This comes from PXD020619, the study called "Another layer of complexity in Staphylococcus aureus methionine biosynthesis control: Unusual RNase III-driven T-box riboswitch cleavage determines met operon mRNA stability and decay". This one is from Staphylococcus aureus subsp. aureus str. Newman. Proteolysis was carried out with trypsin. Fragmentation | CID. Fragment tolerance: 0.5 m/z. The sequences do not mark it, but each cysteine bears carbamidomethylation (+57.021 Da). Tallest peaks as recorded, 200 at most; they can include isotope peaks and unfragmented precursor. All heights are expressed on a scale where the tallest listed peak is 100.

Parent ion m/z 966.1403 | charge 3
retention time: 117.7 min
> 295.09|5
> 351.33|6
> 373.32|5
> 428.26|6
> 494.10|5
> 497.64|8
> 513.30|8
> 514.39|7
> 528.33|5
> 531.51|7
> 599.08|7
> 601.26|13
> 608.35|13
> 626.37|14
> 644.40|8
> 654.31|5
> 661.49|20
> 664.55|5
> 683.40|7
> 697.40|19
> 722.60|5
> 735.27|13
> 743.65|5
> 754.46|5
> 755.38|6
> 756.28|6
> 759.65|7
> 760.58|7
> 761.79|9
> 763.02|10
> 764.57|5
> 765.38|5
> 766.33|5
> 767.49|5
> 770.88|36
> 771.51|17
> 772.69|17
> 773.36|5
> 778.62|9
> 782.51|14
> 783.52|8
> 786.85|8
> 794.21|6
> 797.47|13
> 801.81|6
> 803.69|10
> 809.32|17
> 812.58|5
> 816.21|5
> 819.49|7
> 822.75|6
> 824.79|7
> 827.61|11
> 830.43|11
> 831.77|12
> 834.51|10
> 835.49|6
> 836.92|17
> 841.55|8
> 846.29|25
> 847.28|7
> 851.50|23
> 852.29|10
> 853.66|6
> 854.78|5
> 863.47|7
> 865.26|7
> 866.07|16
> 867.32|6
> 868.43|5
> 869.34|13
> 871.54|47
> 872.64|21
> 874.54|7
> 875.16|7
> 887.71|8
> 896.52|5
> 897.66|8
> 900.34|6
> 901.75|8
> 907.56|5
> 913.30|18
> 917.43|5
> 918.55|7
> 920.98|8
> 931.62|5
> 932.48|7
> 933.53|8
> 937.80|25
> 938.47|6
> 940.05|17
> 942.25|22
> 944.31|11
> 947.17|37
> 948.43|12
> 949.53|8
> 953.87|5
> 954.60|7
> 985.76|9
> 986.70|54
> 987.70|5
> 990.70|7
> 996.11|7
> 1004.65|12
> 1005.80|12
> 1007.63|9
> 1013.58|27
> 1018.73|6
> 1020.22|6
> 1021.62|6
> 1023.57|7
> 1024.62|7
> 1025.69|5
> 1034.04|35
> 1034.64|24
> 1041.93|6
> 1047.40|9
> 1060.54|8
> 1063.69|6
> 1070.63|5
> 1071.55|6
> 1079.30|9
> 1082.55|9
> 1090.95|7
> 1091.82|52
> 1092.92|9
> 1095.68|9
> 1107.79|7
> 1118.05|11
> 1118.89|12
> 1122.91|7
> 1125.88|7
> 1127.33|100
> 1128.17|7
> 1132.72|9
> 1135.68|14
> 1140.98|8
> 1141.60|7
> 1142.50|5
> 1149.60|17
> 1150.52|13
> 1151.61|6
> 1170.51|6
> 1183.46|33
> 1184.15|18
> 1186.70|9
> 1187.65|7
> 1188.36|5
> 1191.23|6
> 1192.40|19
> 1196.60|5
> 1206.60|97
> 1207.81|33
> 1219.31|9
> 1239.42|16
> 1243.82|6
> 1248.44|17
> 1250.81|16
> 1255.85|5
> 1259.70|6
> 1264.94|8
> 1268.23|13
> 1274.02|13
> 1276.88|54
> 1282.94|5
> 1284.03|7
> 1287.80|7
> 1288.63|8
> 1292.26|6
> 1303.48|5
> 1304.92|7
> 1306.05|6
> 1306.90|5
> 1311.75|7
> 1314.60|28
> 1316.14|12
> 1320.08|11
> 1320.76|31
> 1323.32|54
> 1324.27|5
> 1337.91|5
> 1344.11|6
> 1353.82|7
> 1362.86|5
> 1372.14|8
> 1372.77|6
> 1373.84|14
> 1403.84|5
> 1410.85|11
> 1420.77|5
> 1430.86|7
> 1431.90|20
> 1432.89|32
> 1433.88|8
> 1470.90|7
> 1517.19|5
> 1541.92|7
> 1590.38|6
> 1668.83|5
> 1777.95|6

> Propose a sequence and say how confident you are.
GTVSGEIADGK[+8.0142]YGENGFGYDPIFYVPK[+8.0142] (prob. 0.99)

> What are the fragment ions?
351.33	y3
661.49	y5
871.54	y7
986.70	y8
1149.60	y9
1206.60	y10
1353.82	y11
1410.85	y12
763.02	y13²⁺
827.61	y14²⁺
937.80	y16²⁺
1005.80	y17²⁺
1034.04	y18²⁺
1091.82	y19²⁺
1127.33	y20²⁺
1248.44	y22²⁺
1276.88	y23²⁺
1320.08	y24²⁺
830.43	b9
1023.57	b11
1186.70	b12
1372.77	b14
772.69	b16²⁺
846.29	b17²⁺
1013.58	b20²⁺
1192.40	b23²⁺
1274.02	b24²⁺
1323.32	b25²⁺
1132.72	y9-NH3
513.30	b6-H2O
626.37	b7-H2O
697.40	b8-H2O
1004.65	b20-H2O²⁺
947.17	b19-H2O²⁺ or y26³⁺
1118.89	b22²⁺ or y20-NH3²⁺
1183.46	y21²⁺ or b23-H2O²⁺
872.64	y7 iso1
987.70	y8 iso1
1150.52	y9 iso1
1187.65	b12 iso1

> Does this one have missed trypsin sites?
No site was missed.

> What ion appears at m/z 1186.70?
The m/z 1186.70 peak is b12, meaning the first 12 residues (GTVSGEIADGKY), charge 1+.

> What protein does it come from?
dITP/XTP pyrophosphatase (SAV1152, P64309), residues 133 to 159.